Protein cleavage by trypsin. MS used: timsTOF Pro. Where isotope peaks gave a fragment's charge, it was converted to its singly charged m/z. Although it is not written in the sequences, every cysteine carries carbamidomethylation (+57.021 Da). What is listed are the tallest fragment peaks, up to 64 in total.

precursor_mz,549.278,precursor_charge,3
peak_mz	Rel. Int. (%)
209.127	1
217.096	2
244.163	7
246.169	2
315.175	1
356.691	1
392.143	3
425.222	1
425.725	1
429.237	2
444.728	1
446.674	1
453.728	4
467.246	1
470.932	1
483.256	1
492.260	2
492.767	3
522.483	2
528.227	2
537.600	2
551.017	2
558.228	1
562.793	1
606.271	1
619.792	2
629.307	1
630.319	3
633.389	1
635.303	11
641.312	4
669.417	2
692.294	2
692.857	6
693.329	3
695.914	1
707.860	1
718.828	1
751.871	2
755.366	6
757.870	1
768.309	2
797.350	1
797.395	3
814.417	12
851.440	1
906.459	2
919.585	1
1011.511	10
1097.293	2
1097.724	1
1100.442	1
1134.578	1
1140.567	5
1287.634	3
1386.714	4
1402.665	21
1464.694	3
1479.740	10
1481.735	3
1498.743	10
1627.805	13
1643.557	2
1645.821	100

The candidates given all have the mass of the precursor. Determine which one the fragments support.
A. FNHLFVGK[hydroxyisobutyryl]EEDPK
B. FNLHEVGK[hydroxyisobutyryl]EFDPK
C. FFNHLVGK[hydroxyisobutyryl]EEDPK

Chosen: B (FNLHEVGK[hydroxyisobutyryl]EFDPK).

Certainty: 0.90
Labelled peaks: 244.163 y2 | 392.143 int EFD | 425.222 y6++ | 444.728 y7-H2O++ | 453.728 y7++ | 635.303 y5 | 641.312 b5 | 692.857 y11++ | 693.329 b11-NH3++ | 797.395 b7 | 906.459 y7 | 1011.511 b8 | 1134.578 y9 | 1140.567 b9 | 1287.634 b10 | 1402.665 b11 | 1498.743 y12 | 1645.821 p